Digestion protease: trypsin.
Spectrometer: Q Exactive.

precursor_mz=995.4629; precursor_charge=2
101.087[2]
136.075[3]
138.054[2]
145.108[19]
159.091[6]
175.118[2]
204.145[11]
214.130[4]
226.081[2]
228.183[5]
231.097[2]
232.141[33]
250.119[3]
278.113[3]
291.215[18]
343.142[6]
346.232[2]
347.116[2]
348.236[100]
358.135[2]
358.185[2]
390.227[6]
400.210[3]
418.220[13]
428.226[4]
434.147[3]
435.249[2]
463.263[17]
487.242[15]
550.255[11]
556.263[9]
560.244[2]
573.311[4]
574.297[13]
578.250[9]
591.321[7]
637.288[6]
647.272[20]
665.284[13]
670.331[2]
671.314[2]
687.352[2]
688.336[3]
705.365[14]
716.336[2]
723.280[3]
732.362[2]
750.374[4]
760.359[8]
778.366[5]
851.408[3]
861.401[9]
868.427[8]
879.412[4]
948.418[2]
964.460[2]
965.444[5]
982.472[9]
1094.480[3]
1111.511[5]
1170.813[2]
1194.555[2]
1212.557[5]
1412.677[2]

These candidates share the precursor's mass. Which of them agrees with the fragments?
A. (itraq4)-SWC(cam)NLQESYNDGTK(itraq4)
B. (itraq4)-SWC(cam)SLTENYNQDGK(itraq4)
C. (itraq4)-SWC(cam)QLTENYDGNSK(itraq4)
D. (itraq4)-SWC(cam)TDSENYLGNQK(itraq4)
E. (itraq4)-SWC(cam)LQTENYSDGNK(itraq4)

The answer is (itraq4)-SWC(cam)SLTENYNQDGK(itraq4), option B.

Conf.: secure, 99%
Explained peaks:
| m/z | ion |
|---|---|
| 136.075 | imm(Y) |
| 145.108 | cleaved tag |
| 159.091 | imm(W) |
| 204.145 | a1 |
| 231.097 | internal TE |
| 232.141 | b1 |
| 250.119 | internal NY-CO |
| 278.113 | internal NY |
| 291.215 | y1 |
| 347.116 | internal WC(cam) |
| 348.236 | y2 |
| 358.135 | internal NQD |
| 390.227 | a2 |
| 400.210 | b2-H2O |
| 418.220 | b2 |
| 434.147 | internal WC(cam)S |
| 463.263 | y3 |
| 550.255 | a3 |
| 556.263 | y8²⁺ |
| 560.244 | b3-H2O |
| 573.311 | y4-H2O |
| 574.297 | y4-NH3 |
| 578.250 | b3 |
| 591.321 | y4 |
| 637.288 | a4 |
| 647.272 | b4-H2O |
| 665.284 | b4 |
| 687.352 | y5-H2O |
| 688.336 | y5-NH3 |
| 705.365 | y5 |
| 750.374 | a5 |
| 760.359 | b5-H2O |
| 778.366 | b5 |
| 851.408 | y6-NH3 |
| 861.401 | b6-H2O |
| 868.427 | y6 |
| 879.412 | b6 |
| 964.460 | y7-H2O |
| 965.444 | y7-NH3 |
| 982.472 | y7 |
| 1094.480 | y8-NH3 |
| 1111.511 | y8 |
| 1194.555 | y9-H2O |
| 1212.557 | y9 |
| 1412.677 | y11 |